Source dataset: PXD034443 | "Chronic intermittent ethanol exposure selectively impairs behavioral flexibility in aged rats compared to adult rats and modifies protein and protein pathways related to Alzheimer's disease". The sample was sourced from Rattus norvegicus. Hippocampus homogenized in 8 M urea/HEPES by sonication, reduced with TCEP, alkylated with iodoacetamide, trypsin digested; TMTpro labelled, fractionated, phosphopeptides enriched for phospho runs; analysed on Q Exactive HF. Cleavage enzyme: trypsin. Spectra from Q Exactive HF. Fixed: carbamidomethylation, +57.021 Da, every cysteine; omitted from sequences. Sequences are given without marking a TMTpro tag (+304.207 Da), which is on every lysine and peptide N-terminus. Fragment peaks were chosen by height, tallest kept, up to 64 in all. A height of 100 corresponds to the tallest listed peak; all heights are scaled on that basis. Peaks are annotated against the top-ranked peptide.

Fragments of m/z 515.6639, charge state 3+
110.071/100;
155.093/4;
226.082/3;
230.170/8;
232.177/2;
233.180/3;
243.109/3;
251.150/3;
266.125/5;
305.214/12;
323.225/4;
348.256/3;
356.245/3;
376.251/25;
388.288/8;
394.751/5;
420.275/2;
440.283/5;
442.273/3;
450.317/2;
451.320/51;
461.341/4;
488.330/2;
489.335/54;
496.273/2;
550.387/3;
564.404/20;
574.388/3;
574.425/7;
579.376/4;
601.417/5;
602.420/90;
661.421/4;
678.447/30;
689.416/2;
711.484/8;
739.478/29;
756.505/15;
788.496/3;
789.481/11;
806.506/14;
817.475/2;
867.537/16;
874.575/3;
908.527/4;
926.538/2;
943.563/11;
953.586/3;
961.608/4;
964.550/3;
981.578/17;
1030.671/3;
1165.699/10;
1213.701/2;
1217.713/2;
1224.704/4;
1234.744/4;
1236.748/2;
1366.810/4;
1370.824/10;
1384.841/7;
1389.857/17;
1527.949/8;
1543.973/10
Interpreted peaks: Imm-H (110.071) | b3 (602.420) | b2 (489.335) | y1 (451.320) | y3 (678.447) | b4 (739.478) | b1 (376.251) | y2 (564.404) | b6 (981.578) | b5 (867.537) | y4 (806.506) | tag ion (305.214) | y5 (943.563) | y4-NH3 (789.481) | a4 (711.484) | a3 (574.425) | int. HQ (266.125) | y3-NH3 (661.421) | a2 (461.341) | a6 (953.586) | a1 (348.256) | b6-NH3 (964.550) | int. LH (251.150) | y4-H2O (788.496) | int. QN (243.109) | y5-NH3 (926.538)
Hits:
1) AILHQNLK [99%]
Calculated monoisotopic mass: 1543.9695 Da
Precursor error: +0.2 ppm
Share of listed intensity explained: 74%
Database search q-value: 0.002
From protein: Sorting nexin-27 (Snx27, Q8K4V4)
Protein's organism: Rattus norvegicus
Neutral mass: 1543.970 Da
Cleavage: one end was not made by the enzyme